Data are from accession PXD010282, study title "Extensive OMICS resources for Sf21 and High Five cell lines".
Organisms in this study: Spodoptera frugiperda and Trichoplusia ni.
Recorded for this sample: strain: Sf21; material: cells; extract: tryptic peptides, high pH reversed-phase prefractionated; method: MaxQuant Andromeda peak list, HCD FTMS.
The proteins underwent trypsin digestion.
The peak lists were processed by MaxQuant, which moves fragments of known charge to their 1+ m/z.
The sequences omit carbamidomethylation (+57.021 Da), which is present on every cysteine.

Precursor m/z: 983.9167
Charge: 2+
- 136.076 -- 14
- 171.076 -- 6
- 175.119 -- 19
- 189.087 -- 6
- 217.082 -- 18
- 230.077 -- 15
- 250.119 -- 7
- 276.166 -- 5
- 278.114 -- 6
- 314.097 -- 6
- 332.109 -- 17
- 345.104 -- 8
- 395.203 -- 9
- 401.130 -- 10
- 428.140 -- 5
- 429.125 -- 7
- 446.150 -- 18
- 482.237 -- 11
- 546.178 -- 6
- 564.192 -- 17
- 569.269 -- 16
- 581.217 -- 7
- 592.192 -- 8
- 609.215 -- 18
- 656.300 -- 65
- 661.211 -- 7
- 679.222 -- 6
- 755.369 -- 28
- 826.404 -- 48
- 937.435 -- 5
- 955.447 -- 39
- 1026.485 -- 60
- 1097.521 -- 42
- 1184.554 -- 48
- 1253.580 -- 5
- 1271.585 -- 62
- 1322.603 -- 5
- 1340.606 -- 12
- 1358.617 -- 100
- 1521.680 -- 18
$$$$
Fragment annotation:
m/z 175.12: y1
m/z 395.20: y3
m/z 482.24: y4
m/z 569.27: y5
m/z 656.30: y6
m/z 755.37: y7
m/z 826.40: y8
m/z 955.45: y9
m/z 1026.49: y10
m/z 1097.52: y11
m/z 1184.55: y12
m/z 1271.59: y13
m/z 1358.62: y14
m/z 1521.68: y15
m/z 217.08: b2
m/z 332.11: b3
m/z 446.15: b4
m/z 609.22: b5
m/z 937.44: y9-H2O
m/z 1253.58: y13-H2O
m/z 1340.61: y14-H2O
m/z 314.10: b3-H2O
m/z 428.14: b4-H2O
m/z 429.13: b4-NH3
m/z 592.19: b5-NH3
m/z 679.22: b6-NH3
m/z 189.09: a2
m/z 581.22: a5
m/z 230.08: int(DN)
m/z 250.12: int(NY-CO)
m/z 278.11: int(NY)
m/z 345.10: int(DDN)
m/z 136.08: imm. Y
Possible identities: {"TDDNYSSSAAEAVSSSGYR": "very high"}
Modifications: none; Bonds covered: 16 of 18; Residues whose order the peaks leave open: T1-D2, G17-Y18